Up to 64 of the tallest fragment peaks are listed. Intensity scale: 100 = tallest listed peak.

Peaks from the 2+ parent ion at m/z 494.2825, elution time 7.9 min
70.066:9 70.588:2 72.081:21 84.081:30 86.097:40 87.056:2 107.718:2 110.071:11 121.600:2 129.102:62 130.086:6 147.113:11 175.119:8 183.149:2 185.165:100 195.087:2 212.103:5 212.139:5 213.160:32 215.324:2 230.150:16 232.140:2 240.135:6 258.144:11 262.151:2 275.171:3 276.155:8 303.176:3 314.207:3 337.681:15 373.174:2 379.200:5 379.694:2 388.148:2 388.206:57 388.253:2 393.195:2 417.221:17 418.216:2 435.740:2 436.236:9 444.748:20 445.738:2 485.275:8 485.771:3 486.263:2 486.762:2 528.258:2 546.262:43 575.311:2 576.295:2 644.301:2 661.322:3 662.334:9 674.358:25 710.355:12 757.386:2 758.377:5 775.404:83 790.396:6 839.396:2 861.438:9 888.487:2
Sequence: VITKENAGR - 0.99
Chemical formula: C41H74N14O14
Share of listed intensity explained: 75%
Bonds covered: 8 of 8
Protein's organism: Nasonia vitripennis
Observed mass: 986.550 Da
Annotation: 185.165 (a2); 775.404 (y7); 388.206 (y7^2+); 546.262 (y5); 86.097 (immonium L/I); 213.160 (b2); 84.081 (immonium K-17); 674.358 (y6); 72.081 (immonium V); 444.748 (y8^2+); 417.221 (y4); 230.150 (TK internal); 337.681 (y6^2+); 258.144 (KE internal); 436.236 (y8-17^2+); 485.275 (p-18^2+); 175.119 (y1); 240.135 (KE-18 internal); 379.200 (y7-18^2+); 758.377 (y7-17); 212.139 (TK-18 internal); 303.176 (y3); 485.771 (p-17^2+); 314.207 (b3); 888.487 (y8); 379.694 (y7-17^2+); 757.386 (y7-18); 528.258 (y5-18); 435.740 (y8-18^2+); 232.140 (y2); 87.056 (immonium N)

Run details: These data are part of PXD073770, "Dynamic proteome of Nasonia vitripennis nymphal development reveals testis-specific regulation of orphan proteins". The sample was prepared from Nasonia vitripennis. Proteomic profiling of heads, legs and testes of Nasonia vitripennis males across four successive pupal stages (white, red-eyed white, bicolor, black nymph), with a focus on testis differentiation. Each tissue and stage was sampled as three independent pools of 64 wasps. Enzyme: trypsin. Measured on Q Exactive HF.